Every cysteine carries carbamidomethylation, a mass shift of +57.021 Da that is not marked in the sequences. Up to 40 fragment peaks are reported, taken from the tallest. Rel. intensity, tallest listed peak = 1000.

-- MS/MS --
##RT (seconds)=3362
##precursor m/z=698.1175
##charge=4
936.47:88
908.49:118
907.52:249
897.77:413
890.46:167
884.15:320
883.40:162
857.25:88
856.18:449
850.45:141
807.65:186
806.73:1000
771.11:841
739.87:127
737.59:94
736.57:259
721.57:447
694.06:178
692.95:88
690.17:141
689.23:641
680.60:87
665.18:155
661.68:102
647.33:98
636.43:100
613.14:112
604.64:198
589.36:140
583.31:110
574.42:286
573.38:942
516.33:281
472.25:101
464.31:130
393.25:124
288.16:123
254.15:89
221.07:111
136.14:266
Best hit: AALHAATEIGAQHGLVAVTAGNYGGNLGR - 99%
Modifications: none; Chemical formula: C120H193N39O38; Calculated mass: 2788.4369 Da; Precursor error: +1.4 ppm; Matched intensity: 66%; Bond coverage: 11 of 28; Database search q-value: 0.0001; Protein's organism: Methylorubrum extorquens; Measured neutral mass: 2788.441 Da
Ions assigned:
516.33,y5
573.38,y6
850.45,y8
907.52,y9
393.25,b4
464.31,b5
665.18,b14++
721.57,b15++
771.11,b16++
806.73,b17++
856.18,b18++
739.87,b23+++
890.46,y9-NH3
897.77,b19-H2O++
636.43,b7 or b13++
883.40,y27+++ or y18-H2O++
136.14,imm. Y
574.42,y6 isotope
908.49,y9 isotope

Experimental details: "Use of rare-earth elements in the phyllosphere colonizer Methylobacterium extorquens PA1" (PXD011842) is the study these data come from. Material from Methylorubrum extorquens PA1 was analysed. Sample details: strain: PA1; material: bacterial cells; setting: in planta (Arabidopsis thaliana phyllosphere). For digestion, trypsin was used. The instrument was Orbitrap Fusion, and the fragmentation method was HCD. Fragments were measured at unit resolution, so match them within 0.5 m/z.